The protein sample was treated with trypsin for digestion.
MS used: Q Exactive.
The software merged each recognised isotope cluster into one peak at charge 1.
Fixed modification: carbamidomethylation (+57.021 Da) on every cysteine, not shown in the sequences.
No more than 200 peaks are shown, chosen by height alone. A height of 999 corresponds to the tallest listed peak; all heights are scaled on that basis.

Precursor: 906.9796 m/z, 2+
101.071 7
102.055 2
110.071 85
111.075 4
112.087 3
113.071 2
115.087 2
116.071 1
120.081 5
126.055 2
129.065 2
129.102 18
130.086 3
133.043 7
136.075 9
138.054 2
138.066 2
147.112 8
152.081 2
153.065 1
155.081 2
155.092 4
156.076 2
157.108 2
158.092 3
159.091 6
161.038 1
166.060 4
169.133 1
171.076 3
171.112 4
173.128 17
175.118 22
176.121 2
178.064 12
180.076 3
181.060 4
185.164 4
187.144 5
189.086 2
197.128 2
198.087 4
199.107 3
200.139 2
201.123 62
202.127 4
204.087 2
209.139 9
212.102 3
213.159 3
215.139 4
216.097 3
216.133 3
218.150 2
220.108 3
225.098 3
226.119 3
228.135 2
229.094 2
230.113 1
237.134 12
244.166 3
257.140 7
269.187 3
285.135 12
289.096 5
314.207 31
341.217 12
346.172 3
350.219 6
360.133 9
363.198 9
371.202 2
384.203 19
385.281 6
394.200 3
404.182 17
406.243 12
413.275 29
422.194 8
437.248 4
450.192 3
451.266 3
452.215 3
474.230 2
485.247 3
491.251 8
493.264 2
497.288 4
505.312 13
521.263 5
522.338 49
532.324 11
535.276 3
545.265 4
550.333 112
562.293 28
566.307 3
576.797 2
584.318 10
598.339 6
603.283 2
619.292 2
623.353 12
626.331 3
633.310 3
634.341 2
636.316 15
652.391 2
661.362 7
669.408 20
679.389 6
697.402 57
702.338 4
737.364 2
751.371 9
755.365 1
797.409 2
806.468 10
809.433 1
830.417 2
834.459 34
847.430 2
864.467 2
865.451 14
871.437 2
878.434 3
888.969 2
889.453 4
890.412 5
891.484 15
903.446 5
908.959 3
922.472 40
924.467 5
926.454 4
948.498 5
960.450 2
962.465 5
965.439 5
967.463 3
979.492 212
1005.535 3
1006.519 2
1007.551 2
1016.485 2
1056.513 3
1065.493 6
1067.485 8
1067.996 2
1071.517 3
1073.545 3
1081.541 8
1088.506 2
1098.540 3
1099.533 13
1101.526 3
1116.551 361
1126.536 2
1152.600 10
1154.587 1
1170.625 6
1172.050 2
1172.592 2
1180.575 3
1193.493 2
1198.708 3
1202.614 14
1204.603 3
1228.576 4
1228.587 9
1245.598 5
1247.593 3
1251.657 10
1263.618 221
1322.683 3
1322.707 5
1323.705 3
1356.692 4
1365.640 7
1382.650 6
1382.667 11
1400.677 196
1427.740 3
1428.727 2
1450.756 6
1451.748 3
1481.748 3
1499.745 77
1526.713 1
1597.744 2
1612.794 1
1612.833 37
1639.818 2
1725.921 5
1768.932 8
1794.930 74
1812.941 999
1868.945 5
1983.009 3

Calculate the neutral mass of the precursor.
M = (m/z − 1.00728) × 2 = 1811.945 Da.

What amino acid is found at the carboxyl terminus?
Arginine [R].

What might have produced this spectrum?
SLIVHFHGGGFVAQTSR (confident, 99%)

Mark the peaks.
- y1, 175.118
- y3, 363.198
- y4, 491.251
- y5, 562.293
- y6, 661.362
- y8, 865.451
- y9, 922.472
- y10, 979.492
- y11, 1116.551
- y12, 1263.618
- y13, 1400.677
- y14, 1499.745
- y15, 1612.833
- y16, 1725.921
- b2, 201.123
- b3, 314.207
- b4, 413.275
- b5, 550.333
- b6, 697.402
- b7, 834.459
- b8, 891.484
- b9, 948.498
- b11, 1152.600
- b11++, 576.797
- b12, 1251.657
- b12++, 626.331
- b13, 1322.707
- b14, 1450.756
- y1-H2O, 157.108
- y1-NH3, 158.092
- y3-NH3, 346.172
- y4-NH3, 474.230
- y5-NH3, 545.265
- y10-NH3, 962.465
- y11-H2O, 1098.540
- y11-NH3, 1099.533
- y12-H2O, 1245.598
- y13-H2O, 1382.667
- y14-H2O, 1481.748
- b5-H2O, 532.324
- b6-H2O, 679.389
- a2, 173.128
- a4, 385.281
- a5, 522.338
- a6, 669.408
- a7, 806.468
- parent, 1812.941
- int TS-H2O, 171.076
- int VA, 171.112
- int IV-CO, 185.164
- int TS, 189.086
- int VH-CO, 209.139
- int QT-H2O, 212.102
- int IV, 213.159
- int QT, 230.113
- int VH, 237.134
- int HF-CO, 257.140
- int HF, 285.135
- int IVH, 350.219
- int VHF, 384.203
- int HFH, 422.194
- int IVHF, 497.288
- int VHFH, 521.263
- immonium Q, 101.071
- immonium H, 110.071
- immonium R-NH3, 112.087
- immonium F, 120.081
- immonium H isotope, 111.075
- y1 isotope, 176.121
- b2 isotope, 202.127
- b13 isotope, 1323.705
- b14 isotope, 1451.748

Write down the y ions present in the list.
y1, y3, y4, y5, y6, y8, y9, y10, y11, y12, y13, y14, y15 and y16.

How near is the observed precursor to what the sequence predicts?
The expected m/z is 906.9788, making the error +0.9 ppm.